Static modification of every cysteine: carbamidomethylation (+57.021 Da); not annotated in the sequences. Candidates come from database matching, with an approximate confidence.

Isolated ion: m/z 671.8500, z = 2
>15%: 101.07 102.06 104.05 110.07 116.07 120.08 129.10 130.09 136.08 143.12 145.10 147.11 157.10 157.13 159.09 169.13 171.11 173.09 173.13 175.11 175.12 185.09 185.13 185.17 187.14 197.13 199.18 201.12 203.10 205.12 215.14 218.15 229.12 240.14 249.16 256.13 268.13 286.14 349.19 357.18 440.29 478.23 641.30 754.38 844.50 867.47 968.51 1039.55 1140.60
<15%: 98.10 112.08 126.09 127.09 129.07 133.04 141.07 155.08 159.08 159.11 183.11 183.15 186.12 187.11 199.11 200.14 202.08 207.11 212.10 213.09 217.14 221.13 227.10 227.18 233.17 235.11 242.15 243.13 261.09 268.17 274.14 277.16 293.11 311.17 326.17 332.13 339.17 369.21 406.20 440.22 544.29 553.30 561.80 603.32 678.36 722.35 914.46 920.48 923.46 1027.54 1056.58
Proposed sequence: TTTATLLYEMAK
ID confidence: near certain
PTMs: none
Monoisotopic mass: 1341.6850 Da
Mass error: +0.3 ppm
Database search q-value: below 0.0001
Neutral mass: 1341.685 Da
Residues the ladder does not order: none
Peak labels:
102.06 → imm(E)
104.05 → imm(M)
129.10 → y1-H2O
130.09 → y1-NH3
136.08 → imm(Y)
147.11 → y1
175.11 → a2
185.09 → b2-H2O
200.14 → y2-H2O
201.12 → y2-NH3
203.10 → b2
218.15 → y2
256.13 → int(TTA-H2O)
274.14 → int(TTA)
286.14 → b3-H2O
332.13 → int(EMA)
349.19 → y3
357.18 → b4-H2O
406.20 → int(LYE)
478.23 → y4
561.80 → y10-H2O++
641.30 → y5
754.38 → y6
867.47 → y7
968.51 → y8
1039.55 → y9
1140.60 → y10

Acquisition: Recorded for this sample: organism: mouse cecal microbiota; treatment: 100% U-13C glucose labelling; medium: deoxygenated M9 medium with 0.3 g/L sodium thioglycolate; setting: anaerobic incubation. Digested with trypsin. Spectra from Orbitrap Fusion Lumos, fragmentation method HCD.